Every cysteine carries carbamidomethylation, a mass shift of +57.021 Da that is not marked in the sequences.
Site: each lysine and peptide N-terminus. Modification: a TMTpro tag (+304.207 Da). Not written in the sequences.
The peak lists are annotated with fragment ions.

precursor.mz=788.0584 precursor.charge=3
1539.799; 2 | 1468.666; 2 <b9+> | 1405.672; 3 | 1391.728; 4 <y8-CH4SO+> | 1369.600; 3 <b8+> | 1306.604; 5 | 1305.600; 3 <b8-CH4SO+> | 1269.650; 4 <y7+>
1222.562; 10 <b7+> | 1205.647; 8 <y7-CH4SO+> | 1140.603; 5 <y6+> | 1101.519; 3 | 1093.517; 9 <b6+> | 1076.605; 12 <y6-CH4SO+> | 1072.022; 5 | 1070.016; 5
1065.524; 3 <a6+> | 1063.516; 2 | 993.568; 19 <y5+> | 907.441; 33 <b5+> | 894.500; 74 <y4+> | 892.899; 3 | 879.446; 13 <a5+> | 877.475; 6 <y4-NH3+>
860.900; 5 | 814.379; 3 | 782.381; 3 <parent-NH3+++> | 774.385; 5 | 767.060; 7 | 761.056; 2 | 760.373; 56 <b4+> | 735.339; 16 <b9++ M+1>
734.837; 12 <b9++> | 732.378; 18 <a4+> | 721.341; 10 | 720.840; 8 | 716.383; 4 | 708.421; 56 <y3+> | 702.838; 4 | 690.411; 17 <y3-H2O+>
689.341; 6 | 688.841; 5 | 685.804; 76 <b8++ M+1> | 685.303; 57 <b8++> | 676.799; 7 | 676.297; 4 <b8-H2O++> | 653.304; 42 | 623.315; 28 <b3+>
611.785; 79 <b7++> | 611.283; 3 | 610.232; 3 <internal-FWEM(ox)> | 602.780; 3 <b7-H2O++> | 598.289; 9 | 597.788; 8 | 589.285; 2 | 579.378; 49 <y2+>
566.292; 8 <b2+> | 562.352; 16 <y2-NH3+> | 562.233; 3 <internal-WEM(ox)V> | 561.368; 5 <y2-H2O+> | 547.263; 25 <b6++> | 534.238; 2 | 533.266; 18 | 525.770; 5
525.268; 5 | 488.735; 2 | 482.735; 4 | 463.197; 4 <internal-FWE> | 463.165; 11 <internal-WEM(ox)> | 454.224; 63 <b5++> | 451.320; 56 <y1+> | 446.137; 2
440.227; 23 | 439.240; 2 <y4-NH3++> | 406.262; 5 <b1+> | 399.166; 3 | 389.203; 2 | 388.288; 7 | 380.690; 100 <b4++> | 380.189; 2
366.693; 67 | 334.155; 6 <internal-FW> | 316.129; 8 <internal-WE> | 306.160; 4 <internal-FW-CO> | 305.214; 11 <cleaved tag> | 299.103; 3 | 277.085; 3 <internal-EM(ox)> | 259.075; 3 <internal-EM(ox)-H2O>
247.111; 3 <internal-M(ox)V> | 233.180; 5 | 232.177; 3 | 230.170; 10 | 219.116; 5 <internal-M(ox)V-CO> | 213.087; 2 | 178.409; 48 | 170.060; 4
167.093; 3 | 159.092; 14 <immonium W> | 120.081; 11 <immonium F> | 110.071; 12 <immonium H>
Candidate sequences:
  TCGHFWEM(ox)VWEQK	almost certain, 99%
Formula: C95[13C]14H158N22[15N]4O28S2
Calculated monoisotopic mass: 2361.1531 Da
Precursor error: +0.1 ppm
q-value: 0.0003
Source protein: Tyrosine-protein phosphatase non-receptor type 1 (PTPN1, P18031)
Residues: 91-103
Taxon: Homo sapiens
Neutral mass: 2361.153 Da
Specificity: one end was not made by the enzyme
Order not shown by the fragments: none

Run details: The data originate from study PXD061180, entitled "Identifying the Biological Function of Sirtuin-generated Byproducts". Material from Homo sapiens was analysed. The sample: strain: HCT116; material: cell lysate; extract: soluble fraction after 48-58 °C heat gradient; multiplexed treatments: water control, O-acetyl-ADP-ribose, ADP-ribose, nicotinamide, NAD, AMP (1 mM each). Peptides were generated by digestion with trypsin. Spectra were acquired by HCD fragmentation; the instrument was Orbitrap Fusion Lumos.